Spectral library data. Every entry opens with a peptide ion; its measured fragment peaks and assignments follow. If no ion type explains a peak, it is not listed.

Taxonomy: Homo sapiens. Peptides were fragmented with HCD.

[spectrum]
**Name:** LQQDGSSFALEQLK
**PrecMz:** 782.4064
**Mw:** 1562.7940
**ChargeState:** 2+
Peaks
129.103 | 20 y1-H2O
130.087 | 4 y1-NH3
147.113 | 16 y1
214.156 | 4 a2
216.099 | 4 internal-QD-CO
225.125 | 34 b2-NH3
242.151 | 100 b2
244.094 | 9 internal-QD
257.126 | 5 internal-QQ
260.198 | 10 y2
353.181 | 3 b3-NH3
370.211 | 11 b3
371.231 | 9 y3-NH3
388.259 | 19 y3
485.235 | 4 b4
499.289 | 3 y4-H2O
517.301 | 28 y4
630.385 | 27 y5
652.831 | 32 y12-H2O^2+
661.836 | 14 y12^2+
701.422 | 39 y6
716.863 | 29 y13-H2O^2+
725.864 | 5 y13^2+
773.892 | 5 precursor-NH3^2+
848.492 | 27 y7
935.531 | 33 y8
1022.563 | 18 y9
1079.577 | 48 y10
1159.542 | 4 b11-NH3
1177.590 | 4 y11-NH3
1194.609 | 57 y11
1304.647 | 13 y12-H2O
1305.642 | 55 y12-NH3
1322.667 | 85 y12
Certainty: confident

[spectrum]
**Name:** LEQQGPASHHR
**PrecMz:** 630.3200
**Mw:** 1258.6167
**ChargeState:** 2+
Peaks
175.120 | 27 y1
215.141 | 19 a2
240.100 | 14 internal-EQ-H2O
243.135 | 20 b2
257.126 | 16 internal-QQ
258.110 | 2 internal-EQ
312.179 | 28 y2
371.195 | 19 b3
381.195 | 7 y7^2+
436.221 | 2 y8-H2O^2+
436.713 | 9 y8-NH3^2+
449.240 | 15 y3
499.253 | 2 b4
500.251 | 39 y9-H2O^2+
500.744 | 77 y9-NH3^2+
509.255 | 19 y9^2+
536.274 | 18 y4
564.768 | 11 y10-H2O^2+
573.779 | 12 y10^2+
607.310 | 3 y5
621.317 | 11 precursor-H2O^2+
621.809 | 17 precursor-NH3^2+
704.364 | 51 y6
744.362 | 3 y7-NH3
761.385 | 100 y7
872.423 | 11 y8-NH3
889.444 | 43 y8
948.462 | 3 b9
1017.508 | 15 y9
1085.521 | 5 b10
Certainty: confident

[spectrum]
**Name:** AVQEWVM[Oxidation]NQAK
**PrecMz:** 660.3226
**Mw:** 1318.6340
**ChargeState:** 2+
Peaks
129.102 | 19 y1-H2O
130.086 | 12 y1-NH3
143.117 | 94 a2
147.112 | 24 y1
159.091 | 19 Imm-W
171.112 | 54 b2
201.123 | 19 y2-NH3
218.149 | 19 y2
228.134 | 14 internal-VQ
230.113 | 16 internal-QE-CO
240.097 | 16 internal-QE-H2O
258.108 | 60 internal-QE
299.170 | 56 b3
346.207 | 14 y3
428.213 | 29 b4
446.722 | 10 y7^2+
460.250 | 42 y4
543.289 | 20 y5-CH4SO
566.264 | 96 y9-H2O^2+
607.284 | 67 y5
642.358 | 27 y6-CH4SO
706.351 | 71 y6
828.431 | 35 y7-CH4SO
875.408 | 11 y7-NH3
892.432 | 100 y7
957.476 | 30 y8-CH4SO
1003.456 | 12 y8-H2O
1021.475 | 79 y8
1085.531 | 11 y9-CH4SO
1132.504 | 28 y9-NH3
1149.534 | 30 y9
Certainty: confident

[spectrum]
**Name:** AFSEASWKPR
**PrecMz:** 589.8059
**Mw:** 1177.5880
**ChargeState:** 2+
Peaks
120.082 | 44 Imm-F
175.120 | 5 y1
189.089 | 6 internal-SE-CO
191.119 | 74 a2
217.083 | 11 internal-SE
219.114 | 34 b2
270.110 | 5 internal-SEA-H2O
272.173 | 37 y2
288.122 | 6 internal-SEA
288.135 | 6 b3-H2O
306.147 | 12 b3
372.714 | 9 y6^2+
400.269 | 16 y3
417.180 | 9 b4-H2O
428.229 | 6 y7-H2O^2+
435.191 | 5 b4
437.235 | 8 y7^2+
471.746 | 12 y8-H2O^2+
480.752 | 45 y8^2+
545.283 | 6 y9-H2O^2+
554.286 | 21 y9^2+
580.800 | 10 precursor-H2O^2+
586.351 | 23 y4
673.383 | 54 y5
744.422 | 71 y6
873.464 | 28 y7
942.488 | 6 y8-H2O
943.485 | 7 y8-H2O isotope
960.496 | 100 y8
Certainty: confident